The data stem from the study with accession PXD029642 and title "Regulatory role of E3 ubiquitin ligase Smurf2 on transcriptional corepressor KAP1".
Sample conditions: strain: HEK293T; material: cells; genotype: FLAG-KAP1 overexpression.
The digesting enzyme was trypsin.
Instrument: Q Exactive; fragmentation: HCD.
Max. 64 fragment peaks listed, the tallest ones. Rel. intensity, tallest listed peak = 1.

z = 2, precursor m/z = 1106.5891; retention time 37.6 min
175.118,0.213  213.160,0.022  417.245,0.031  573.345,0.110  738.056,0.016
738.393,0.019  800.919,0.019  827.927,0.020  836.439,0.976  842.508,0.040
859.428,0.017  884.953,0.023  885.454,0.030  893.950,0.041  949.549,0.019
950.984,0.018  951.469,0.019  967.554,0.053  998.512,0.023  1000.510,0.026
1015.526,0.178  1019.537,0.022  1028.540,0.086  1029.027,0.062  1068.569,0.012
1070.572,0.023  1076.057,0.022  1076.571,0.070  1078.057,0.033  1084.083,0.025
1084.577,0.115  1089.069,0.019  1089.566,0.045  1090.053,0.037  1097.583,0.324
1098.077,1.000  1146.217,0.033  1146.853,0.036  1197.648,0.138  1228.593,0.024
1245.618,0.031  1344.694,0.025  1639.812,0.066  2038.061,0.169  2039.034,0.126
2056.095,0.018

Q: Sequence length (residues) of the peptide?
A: A total of 19 residues.

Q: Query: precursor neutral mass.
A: Using (m/z − 1.00728) × 2, the mass is 2211.164 Da.

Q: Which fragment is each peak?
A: y1 (175.118) | b2 (213.160) | y3 (417.245) | y4 (573.345) | y13++ (800.919) | y14-NH3++ (827.927) | y14++ (836.439) | y15-H2O++ (884.953) | y15-NH3++ (885.454) | y15++ (893.950) | b9-H2O (949.549) | y16++ (950.984) | b9 (967.554) | y8-NH3 (998.512) | y17++ (1000.510) | y8 (1015.526) | b18++ (1019.537) | parent-H2O++ (1097.583) | parent-NH3++ (1098.077) | b11 (1197.648) | y10-NH3 (1228.593) | y10 (1245.618) | y11 (1344.694) | b15 (1639.812) | b18 (2038.061)

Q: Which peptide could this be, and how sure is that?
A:
- VLVNDAQKVTEGQQERLER 99%